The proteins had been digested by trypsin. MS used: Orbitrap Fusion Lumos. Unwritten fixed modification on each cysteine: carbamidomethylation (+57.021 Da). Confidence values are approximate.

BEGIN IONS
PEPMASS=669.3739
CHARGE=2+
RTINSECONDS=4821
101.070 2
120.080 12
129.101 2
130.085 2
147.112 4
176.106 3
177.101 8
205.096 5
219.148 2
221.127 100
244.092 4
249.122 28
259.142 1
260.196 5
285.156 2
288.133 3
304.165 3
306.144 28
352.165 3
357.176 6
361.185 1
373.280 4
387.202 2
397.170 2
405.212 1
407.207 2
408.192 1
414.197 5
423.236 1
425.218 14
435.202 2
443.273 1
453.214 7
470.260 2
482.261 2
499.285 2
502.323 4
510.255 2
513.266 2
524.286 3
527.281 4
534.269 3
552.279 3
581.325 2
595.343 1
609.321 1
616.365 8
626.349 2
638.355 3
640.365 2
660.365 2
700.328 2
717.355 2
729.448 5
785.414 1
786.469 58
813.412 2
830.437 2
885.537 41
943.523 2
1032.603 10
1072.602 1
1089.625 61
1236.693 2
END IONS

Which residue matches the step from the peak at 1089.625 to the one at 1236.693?
Subtraction gives 147.068, which matches the residue mass of phenylalanine (F) (147.068).

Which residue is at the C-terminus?
Lysine, written K.

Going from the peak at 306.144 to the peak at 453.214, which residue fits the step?
The match is phenylalanine (F): gap 147.070, residue mass 147.068.

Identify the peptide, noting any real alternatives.
TFGFVGLNELLK
Conf.: 0.99

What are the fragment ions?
{"Imm-F": 120.080, "y(1)-H2O": 129.101, "y(1)-NH3": 130.085, "y(1)": 147.112, "internal FG-CO": 177.101, "internal FG": 205.096, "a(2)": 221.127, "internal NE": 244.092, "b(2)": 249.122, "y(2)": 260.196, "internal GLN": 285.156, "b(3)-H2O": 288.133, "internal GFV": 304.165, "b(3)": 306.144, "internal FGF": 352.165, "internal LNE": 357.176, "internal GFVG": 361.185, "y(3)": 373.280, "internal GLNE": 414.197, "a(4)": 425.218, "b(4)-H2O": 435.202, "y(8) 2+": 443.273, "b(4)": 453.214, "internal LNEL": 470.260, "y(4)": 502.323, "a(5)": 524.286, "b(5)-H2O": 534.269, "b(5)": 552.279, "y(5)": 616.365, "prec-H2O 2+": 660.365, "y(6)": 729.448, "y(7)": 786.469, "y(8)": 885.537, "y(9)": 1032.603, "y(10)-NH3": 1072.602, "y(10)": 1089.625, "y(11)": 1236.693}

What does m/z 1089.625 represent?
The peak at m/z 1089.625 comes from y(10), that is, the last 10 residues (GFVGLNELLK), charge 1+.

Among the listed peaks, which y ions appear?
y1, y2, y3, y4, y5, y6, y7, y8, y9, y10 and y11.

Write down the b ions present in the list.
b2, b3, b4 and b5.